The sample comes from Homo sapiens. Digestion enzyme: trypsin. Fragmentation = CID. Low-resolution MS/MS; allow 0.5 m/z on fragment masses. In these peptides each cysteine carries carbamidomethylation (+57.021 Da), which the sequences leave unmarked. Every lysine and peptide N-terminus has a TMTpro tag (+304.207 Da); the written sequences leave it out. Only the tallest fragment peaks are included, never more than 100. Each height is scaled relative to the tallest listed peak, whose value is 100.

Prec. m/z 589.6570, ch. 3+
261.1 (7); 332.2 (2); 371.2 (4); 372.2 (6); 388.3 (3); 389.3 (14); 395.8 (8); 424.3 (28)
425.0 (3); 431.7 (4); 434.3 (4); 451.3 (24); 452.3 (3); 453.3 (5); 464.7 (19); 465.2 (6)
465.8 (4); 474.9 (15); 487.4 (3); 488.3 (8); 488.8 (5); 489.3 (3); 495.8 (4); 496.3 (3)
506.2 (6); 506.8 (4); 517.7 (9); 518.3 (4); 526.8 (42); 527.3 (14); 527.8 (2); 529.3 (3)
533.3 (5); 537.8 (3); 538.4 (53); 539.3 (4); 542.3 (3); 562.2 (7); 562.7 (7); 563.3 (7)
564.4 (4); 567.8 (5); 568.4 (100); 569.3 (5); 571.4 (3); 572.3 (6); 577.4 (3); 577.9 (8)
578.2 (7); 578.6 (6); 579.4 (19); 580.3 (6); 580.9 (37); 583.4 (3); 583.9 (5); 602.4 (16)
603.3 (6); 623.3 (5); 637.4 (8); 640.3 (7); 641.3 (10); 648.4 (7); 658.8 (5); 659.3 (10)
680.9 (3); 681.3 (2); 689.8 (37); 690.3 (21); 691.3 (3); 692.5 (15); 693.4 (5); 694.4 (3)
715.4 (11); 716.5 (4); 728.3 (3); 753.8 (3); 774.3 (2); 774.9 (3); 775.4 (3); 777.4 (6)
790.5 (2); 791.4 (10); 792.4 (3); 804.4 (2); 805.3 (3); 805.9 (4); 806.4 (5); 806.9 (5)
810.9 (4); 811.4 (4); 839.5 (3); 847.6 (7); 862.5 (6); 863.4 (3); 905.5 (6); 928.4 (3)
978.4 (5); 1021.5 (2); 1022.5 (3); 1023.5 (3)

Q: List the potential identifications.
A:
#1 EEVEHM[Oxidation]IQK (prob. 99%)

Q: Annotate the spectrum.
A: y1 451.3; y1 iso1 452.3; b5++ 464.7; b6++ 538.4; b2 563.3; y2 579.4; y2 iso1 580.3; b8++ 659.3; y3 692.5; y3 iso1 693.4; b4 791.4; b4 iso1 792.4; y4 839.5; b5 928.4

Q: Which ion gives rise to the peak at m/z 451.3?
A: mz=451.3; ion=y1; description=the last residue (K), charge 1+

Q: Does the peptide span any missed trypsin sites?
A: No, none.

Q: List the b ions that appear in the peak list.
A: b2, b4, b5, b6 and b8.

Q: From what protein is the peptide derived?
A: Zinc finger protein 346 (ZNF346, Q9UL40), residues 57 to 65.